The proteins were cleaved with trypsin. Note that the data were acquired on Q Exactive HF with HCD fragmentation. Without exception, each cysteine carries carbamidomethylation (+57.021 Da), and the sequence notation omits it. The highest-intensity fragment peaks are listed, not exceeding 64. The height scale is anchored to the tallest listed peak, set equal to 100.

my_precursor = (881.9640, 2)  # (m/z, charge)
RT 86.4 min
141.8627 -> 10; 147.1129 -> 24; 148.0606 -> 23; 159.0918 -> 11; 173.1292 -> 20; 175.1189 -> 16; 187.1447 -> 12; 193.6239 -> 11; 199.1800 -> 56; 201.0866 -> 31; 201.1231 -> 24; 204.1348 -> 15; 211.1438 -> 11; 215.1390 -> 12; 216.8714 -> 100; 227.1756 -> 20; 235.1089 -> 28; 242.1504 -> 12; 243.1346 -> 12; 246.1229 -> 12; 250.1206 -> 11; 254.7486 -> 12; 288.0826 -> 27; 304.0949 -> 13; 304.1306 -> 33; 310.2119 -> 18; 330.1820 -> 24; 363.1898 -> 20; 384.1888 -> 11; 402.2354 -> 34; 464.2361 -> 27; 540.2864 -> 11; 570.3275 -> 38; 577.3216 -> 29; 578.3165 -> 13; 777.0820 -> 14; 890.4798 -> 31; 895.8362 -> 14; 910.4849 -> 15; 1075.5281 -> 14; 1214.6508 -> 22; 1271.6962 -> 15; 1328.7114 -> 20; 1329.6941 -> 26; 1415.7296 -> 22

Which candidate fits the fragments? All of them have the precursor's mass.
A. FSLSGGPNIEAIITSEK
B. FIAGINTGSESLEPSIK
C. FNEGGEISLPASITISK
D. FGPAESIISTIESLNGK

A. The b and y ion matches total 10 for A, 1 for B, 1 for C and 2 for D.

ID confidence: very high, 99%
Fragment annotation: y1 147.1129, y3 363.1898, y4 464.2361, y5 577.3216, y8 890.4798, y11 1214.6508, y12 1271.6962, y13 1328.7114, y14 1415.7296, b2 235.1089, b3-H2O 330.1820